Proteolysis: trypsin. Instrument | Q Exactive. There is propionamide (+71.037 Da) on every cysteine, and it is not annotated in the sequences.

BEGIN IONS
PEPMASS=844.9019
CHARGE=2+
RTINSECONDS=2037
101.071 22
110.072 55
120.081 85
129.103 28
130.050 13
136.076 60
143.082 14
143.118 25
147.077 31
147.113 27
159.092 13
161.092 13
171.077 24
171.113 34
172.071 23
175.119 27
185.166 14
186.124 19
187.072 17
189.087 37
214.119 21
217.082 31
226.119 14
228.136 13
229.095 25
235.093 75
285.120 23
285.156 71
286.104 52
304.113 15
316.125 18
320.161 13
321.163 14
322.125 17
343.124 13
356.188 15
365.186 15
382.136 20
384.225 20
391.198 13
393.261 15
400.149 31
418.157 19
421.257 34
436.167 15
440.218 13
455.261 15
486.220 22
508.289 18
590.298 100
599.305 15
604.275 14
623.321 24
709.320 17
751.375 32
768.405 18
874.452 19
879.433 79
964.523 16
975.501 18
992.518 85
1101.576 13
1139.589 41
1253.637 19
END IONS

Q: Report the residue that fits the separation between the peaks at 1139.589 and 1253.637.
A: With a residue mass of 114.043, asparagine (N) matches the gap of 114.048.

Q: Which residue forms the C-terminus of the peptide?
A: It is aspartate (D).

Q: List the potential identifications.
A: GLLHSDQQLFNGGSTD [0.99]

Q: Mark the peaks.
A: 120.08 is Imm-F, 992.52 is b9, 879.43 is b8, 235.09 is y2, 110.07 is Imm-H, 1139.59 is b10, 189.09 is internal ST, 421.26 is b4, 171.11 is b2, 751.38 is b7, 217.08 is y2-H2O, 143.12 is a2, 229.10 is internal NGG, 623.32 is b6, 171.08 is internal ST-H2O, 172.07 is internal NG, 101.07 is Imm-Q, 418.16 is y5-H2O, 1253.64 is b11, 316.13 is internal NGGS, 508.29 is b5, 322.13 is y3, 964.52 is a9, 436.17 is y5, 393.26 is a4, 304.11 is y3-H2O, 161.09 is internal ST-CO, 440.22 is b8²⁺

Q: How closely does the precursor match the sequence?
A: The m/z calculates to 844.8974, so the error is +5.4 ppm.

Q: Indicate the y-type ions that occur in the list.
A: y2, y3 and y5.

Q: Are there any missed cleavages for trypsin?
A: None present.

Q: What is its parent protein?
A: Peroxidase (PER52_1, A0ABU6U514, Stylosanthes scabra), residues 261 to 276; it is shared, with other genes numbering 3.